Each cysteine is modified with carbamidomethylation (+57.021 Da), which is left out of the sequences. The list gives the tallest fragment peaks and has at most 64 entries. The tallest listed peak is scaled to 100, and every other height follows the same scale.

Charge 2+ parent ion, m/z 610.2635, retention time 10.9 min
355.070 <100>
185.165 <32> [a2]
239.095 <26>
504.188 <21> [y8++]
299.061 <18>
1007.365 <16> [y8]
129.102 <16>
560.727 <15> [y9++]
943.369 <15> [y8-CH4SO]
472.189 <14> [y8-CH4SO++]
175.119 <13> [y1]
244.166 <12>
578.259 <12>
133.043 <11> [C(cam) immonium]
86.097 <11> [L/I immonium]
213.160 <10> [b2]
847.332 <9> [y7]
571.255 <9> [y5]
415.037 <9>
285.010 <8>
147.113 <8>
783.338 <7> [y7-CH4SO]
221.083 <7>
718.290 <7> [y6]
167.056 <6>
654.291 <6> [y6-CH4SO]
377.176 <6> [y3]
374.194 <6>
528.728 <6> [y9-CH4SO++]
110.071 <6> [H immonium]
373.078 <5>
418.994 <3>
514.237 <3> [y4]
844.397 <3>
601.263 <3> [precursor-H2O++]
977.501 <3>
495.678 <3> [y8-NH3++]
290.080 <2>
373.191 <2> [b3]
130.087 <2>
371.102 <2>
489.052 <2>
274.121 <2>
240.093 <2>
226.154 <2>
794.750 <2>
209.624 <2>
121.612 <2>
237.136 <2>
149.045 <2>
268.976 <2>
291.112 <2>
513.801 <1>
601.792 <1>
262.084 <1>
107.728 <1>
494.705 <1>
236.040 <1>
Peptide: VLCEM(ox)GHSDR, probability 99%
Mods: oxidation on M5
Monoisotopic mass: 1218.5121 Da
Mass error: +0.2 ppm
Cleavages seen: 8 of 9
Precursor neutral mass: 1218.512 Da
Residues whose order the peaks leave open: S8-D9

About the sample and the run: Digestion enzyme: trypsin.